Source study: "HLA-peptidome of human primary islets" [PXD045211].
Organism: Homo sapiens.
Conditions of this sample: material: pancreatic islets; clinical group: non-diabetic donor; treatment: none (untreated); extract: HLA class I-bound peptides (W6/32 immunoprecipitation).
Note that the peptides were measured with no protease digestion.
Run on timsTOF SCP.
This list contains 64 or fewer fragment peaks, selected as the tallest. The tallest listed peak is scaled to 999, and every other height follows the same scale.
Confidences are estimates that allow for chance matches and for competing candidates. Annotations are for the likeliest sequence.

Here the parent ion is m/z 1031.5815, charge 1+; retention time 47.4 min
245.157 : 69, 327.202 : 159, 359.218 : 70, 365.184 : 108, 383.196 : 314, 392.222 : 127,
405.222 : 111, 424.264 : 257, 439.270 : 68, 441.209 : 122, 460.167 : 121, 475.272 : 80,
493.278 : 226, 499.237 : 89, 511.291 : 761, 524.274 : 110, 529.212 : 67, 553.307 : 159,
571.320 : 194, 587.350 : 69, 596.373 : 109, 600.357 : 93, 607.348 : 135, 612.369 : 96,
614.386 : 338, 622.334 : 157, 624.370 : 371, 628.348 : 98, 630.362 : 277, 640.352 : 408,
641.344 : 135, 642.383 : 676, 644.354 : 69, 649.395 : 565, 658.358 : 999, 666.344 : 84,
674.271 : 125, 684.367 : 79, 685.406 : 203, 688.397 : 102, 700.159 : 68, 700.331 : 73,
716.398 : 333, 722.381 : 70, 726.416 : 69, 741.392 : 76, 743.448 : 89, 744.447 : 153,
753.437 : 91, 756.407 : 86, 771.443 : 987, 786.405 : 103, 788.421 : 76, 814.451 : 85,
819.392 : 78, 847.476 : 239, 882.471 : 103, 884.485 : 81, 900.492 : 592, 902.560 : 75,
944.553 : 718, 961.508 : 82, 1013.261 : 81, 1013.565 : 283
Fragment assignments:
b6 658.358
b7 771.443
b5 511.291
y8 944.553
b8 900.492
y5 649.395
b6-H2O 640.352
internal PTKFLE 716.398
b4 383.196
precursor-H2O 1013.565
a6 630.362
internal PPTK 424.264
b5-H2O 493.278
internal PPTKF 571.320
internal PTK 327.202
b6-NH3 641.344
b4-H2O 365.184
b8-H2O 882.471
b7-H2O 753.437
a7 743.448
internal PTKFL 587.350
ID: SPPTKFLEL 99%
Matched intensity: 59% | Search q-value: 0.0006